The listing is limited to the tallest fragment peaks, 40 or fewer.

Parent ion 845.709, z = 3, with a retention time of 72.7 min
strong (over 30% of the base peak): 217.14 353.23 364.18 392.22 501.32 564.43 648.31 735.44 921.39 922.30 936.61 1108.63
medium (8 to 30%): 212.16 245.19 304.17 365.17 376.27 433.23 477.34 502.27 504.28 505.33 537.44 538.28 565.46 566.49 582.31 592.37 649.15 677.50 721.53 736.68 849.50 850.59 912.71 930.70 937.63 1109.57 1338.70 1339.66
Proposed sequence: TDFLPFFLSETEGDSNSGSAEER (high)
Bond coverage: 13 of 22
Observed mass: 2534.105 Da
Peak annotations:
217.14 b2
304.17 y2
364.18 b3
365.17 b3+i
433.23 y3
477.34 b4
504.28 y4
648.31 y6
721.53 b6
735.44 y7
849.50 y8
850.59 y8+i
936.61 y9
937.63 y9+i
1108.63 y11
1109.57 y11+i
1338.70 y13
1339.66 y13+i

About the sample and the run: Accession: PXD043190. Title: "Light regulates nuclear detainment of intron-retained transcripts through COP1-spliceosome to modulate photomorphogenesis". The sample is from Arabidopsis thaliana. For digestion, trypsin was used. Spectra from Orbitrap Fusion, fragmentation method HCD. Fragment m/z values are accurate only to about 0.5.